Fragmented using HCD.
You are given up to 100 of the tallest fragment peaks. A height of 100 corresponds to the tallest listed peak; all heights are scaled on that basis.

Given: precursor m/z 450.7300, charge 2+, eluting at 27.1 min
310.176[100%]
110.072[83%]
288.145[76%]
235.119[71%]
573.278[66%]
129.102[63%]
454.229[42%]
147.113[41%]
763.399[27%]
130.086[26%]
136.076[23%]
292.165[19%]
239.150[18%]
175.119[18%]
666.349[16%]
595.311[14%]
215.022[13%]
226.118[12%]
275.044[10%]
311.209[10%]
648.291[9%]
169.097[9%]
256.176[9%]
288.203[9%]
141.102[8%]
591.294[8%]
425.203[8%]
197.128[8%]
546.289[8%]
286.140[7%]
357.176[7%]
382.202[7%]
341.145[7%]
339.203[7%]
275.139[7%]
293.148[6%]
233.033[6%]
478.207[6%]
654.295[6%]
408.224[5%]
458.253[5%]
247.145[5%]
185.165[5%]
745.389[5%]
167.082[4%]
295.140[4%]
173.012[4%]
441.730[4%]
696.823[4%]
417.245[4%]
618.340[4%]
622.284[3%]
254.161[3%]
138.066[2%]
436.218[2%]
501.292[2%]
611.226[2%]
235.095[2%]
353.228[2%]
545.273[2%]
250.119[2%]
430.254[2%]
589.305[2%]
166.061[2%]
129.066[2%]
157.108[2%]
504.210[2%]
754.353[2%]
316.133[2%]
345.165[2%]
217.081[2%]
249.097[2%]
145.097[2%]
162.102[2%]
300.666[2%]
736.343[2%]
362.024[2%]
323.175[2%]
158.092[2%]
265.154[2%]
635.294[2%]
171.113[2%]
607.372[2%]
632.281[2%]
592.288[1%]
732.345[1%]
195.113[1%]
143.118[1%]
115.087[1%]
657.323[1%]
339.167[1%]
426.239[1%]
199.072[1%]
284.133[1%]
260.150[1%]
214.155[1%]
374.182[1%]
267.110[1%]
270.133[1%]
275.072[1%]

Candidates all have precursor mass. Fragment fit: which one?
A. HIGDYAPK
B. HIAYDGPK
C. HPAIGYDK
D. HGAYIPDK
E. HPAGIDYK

Choose E, HPAGIDYK. Matched ions (b and y): 4 for A, 4 for B, 8 for C, 4 for D and 10 for E.

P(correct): 0.90
Fragment ions:
| m/z | ion |
|---|---|
| 110.072 | imm H |
| 129.066 | internal-AG |
| 129.102 | y1-H2O |
| 130.086 | y1-NH3 |
| 136.076 | imm Y |
| 141.102 | internal-PA-CO |
| 143.118 | internal-GI-CO |
| 147.113 | y1 |
| 169.097 | internal-PA |
| 171.113 | internal-GI |
| 226.118 | internal-PAG |
| 235.119 | b2 |
| 286.140 | internal-GID |
| 288.145 | b3-H2O |
| 292.165 | y2-H2O |
| 293.148 | y2-NH3 |
| 310.176 | y2 |
| 339.203 | internal-PAGI |
| 345.165 | b4-H2O |
| 357.176 | internal-AGID |
| 382.202 | y7^2 |
| 425.203 | y3 |
| 441.730 | parent-H2O^2 |
| 454.229 | internal-PAGID |
| 458.253 | b5-H2O |
| 573.278 | b6-H2O |
| 591.294 | b6 |
| 595.311 | y5 |
| 666.349 | y6 |
| 736.343 | b7-H2O |
| 745.389 | y7-H2O |
| 754.353 | b7 |
| 763.399 | y7 |